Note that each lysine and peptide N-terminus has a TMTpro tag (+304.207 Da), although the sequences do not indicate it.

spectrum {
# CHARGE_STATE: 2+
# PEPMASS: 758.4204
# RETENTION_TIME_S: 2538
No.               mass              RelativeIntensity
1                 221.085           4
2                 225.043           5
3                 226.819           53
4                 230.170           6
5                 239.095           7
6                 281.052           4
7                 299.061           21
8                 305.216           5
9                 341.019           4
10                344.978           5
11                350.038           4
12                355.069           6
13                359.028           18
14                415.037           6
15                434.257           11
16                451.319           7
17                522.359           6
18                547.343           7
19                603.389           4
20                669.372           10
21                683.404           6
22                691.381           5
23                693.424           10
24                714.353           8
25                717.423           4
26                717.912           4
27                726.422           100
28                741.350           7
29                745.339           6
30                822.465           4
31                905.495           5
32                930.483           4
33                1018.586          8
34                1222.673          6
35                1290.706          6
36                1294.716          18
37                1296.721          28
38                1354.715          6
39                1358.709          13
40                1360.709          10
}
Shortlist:
* ELM(+15.99)EGNAK (prob. 0.90)
Chemical formula: C52[13C]14H112N12[15N]4O21S; Monoisotopic mass: 1514.8260 Da; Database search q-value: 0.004; Measured neutral mass: 1514.826 Da; Order taken from the database: G5-N6
Peaks accounted for: y1 451.319; y2 522.359; y4 693.424; y5 822.465; b1 434.257; b2 547.343; y7-CH4SO 1018.586; b6-CH4SO 930.483; prec-CH4SO^2+ 726.422; tag ion 305.216

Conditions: The proteins were cleaved with trypsin. Data acquired on Orbitrap Fusion Lumos.